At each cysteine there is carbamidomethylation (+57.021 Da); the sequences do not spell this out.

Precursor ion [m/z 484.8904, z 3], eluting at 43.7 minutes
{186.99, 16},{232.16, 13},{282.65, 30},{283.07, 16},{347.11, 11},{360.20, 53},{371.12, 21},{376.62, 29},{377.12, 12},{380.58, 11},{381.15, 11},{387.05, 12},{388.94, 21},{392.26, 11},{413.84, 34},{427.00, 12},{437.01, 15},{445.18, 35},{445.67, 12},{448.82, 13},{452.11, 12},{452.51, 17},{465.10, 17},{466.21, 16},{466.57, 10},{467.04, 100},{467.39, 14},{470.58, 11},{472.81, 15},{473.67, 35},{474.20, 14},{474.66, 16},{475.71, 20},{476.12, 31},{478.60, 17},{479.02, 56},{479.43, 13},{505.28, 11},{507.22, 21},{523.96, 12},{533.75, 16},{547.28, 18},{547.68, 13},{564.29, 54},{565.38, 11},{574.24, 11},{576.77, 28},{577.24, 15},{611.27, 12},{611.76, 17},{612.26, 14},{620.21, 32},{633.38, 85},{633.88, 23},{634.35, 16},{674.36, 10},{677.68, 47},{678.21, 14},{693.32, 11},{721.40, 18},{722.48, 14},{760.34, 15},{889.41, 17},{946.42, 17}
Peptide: MVVWDEEGFQGR
P(correct): 0.99
Lower-ranked matches: none close
Modifications: none; Chemical formula: C64H93N17O20S; Precursor error: -0.7 ppm; Intensity explained: 32%; Cleavages seen: 6 of 11; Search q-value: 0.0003; Organism: Mus musculus; Neutral mass: 1451.649 Da; Stretches of unproven order: M1-V2, V3-E6, G11-R12
Explained peaks:
232.16 y2
282.65 y5++
347.11 y6++
360.20 y3
380.58 b6++
445.18 b7++
473.67 b8++
479.02 precursor-H2O+++
507.22 y4
547.28 b9++ or y5-NH3
564.29 y5
565.38 y5 M+1
611.27 b10++
612.26 y10++
693.32 y6
760.34 b6
889.41 b7
946.42 b8

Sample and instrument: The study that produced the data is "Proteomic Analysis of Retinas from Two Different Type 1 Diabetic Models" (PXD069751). The origin of the sample is Mus musculus. Sample details: material: retina. The proteins underwent trypsin digestion. Instrument: Orbitrap Eclipse; fragmentation: CID. Low-resolution MS/MS; allow 0.5 m/z on fragment masses.